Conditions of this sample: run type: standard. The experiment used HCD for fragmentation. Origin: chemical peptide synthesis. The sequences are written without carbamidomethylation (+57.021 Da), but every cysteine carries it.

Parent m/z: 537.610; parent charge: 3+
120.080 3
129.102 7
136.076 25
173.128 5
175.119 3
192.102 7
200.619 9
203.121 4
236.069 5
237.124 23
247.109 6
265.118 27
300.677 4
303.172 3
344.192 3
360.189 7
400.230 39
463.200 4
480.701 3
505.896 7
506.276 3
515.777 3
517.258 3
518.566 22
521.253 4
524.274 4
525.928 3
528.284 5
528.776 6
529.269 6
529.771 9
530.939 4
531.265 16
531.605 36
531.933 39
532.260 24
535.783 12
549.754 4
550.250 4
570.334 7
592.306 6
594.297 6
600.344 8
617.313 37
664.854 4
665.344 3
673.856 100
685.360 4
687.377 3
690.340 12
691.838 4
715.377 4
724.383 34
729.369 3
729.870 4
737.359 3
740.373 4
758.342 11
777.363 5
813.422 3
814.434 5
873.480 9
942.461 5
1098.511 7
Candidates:
- YTLYKEGADGLPQR (confident)
Elemental formula: C72H111N19O23 | Matched intensity: 64% | Measured neutral mass: 1609.808 Da | Residues the ladder does not order: G7-A8, P12-Q13
Explained peaks: imm Y = 136.076; y1 = 175.119; y3 2+ = 200.619; a2 = 237.124; b2-H2O = 247.109; b2 = 265.118; b3-H2O = 360.189; y3 = 400.230; b9 2+ = 521.253; parent-H2O 3+ = 531.605; parent-NH3 3+ = 531.933; y10 2+ = 535.783; b10 2+ = 549.754; y5 = 570.334; y11 2+ = 617.313; y12-H2O 2+ = 664.854; y12-NH3 2+ = 665.344; y12 2+ = 673.856; y6 = 685.360; y13-H2O 2+ = 715.377; y13 2+ = 724.383; y8 = 813.422; y9 = 942.461; b10 = 1098.511